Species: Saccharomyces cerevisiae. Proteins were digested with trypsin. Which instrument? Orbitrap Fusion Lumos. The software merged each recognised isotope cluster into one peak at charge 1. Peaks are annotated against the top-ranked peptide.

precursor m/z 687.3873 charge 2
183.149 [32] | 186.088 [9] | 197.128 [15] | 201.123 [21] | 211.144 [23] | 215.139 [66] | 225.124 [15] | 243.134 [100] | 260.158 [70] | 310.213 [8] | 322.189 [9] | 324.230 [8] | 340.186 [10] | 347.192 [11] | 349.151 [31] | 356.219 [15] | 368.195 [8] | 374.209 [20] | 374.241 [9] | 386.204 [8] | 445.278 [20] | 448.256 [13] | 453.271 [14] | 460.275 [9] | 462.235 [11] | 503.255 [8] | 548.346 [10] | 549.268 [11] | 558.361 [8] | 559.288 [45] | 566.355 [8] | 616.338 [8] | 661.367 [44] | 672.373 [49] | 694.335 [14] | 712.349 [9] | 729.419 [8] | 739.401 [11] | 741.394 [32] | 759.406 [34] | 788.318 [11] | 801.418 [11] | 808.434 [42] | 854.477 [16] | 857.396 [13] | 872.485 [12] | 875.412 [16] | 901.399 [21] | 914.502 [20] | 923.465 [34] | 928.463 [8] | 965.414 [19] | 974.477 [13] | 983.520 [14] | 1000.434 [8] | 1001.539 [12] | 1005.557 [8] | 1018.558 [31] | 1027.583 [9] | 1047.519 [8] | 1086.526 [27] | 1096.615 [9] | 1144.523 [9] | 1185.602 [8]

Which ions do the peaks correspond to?
y2 260.158, y3 347.192, y4 460.275, y9 1018.558, b2 243.134, b3 356.219, b4 453.271, b5 566.355, b6 729.419, b8 914.502, b9 1027.583, y9-NH3 1001.539, b2-H2O 225.124, b5-H2O 548.346, a2 215.139, internal LLP 324.230, internal YGQ 349.151, internal PIY 374.209, internal GQIS 386.204, internal IYGQ 462.235, internal PIYGQ 559.288, internal PIYGQI 672.373

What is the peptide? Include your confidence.
ELLPIYGQISLQ
Conf.: 0.99